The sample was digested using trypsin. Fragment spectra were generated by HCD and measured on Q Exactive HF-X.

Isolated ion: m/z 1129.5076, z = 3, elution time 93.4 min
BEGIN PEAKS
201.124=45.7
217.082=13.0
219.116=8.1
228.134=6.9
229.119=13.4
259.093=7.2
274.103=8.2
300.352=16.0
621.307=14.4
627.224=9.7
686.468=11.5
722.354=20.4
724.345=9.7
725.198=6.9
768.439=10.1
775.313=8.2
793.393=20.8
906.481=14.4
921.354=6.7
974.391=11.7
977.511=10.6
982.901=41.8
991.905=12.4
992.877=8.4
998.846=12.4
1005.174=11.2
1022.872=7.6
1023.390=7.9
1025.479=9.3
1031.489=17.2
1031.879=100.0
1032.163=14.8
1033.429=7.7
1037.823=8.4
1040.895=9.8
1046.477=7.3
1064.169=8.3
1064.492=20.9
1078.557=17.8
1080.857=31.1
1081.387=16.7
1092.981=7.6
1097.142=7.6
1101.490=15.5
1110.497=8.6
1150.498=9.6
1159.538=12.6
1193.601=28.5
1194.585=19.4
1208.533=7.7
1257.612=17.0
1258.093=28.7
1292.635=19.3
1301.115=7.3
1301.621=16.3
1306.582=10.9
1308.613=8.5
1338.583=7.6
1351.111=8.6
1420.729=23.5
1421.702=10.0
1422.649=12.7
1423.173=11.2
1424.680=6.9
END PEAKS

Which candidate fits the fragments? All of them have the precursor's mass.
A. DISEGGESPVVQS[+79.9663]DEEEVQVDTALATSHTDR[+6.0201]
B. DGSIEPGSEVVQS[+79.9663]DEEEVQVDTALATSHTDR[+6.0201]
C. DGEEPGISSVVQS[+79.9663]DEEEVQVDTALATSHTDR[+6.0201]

The answer is A, DISEGGESPVVQS[+79.9663]DEEEVQVDTALATSHTDR[+6.0201].

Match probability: 99%
Fragment ions: a2 = 201.124, b2 = 229.119, int. SEG = 274.103, y5 = 621.307, y6 = 722.354, b8 = 775.313, y7 = 793.393, y8 = 906.481, y9 = 977.511, y10 = 1078.557, y20-17^2 = 1150.498, y21-98^2 = 1159.538, y11 = 1193.601, y21^2 = 1208.533, y23-98^2 = 1257.612, y22^2 = 1258.093, y12 = 1292.635, y24-98^2 = 1301.115, y24-98^2+i = 1301.621, y23^2 = 1306.582, y13 = 1420.729, y27-98^2 = 1422.649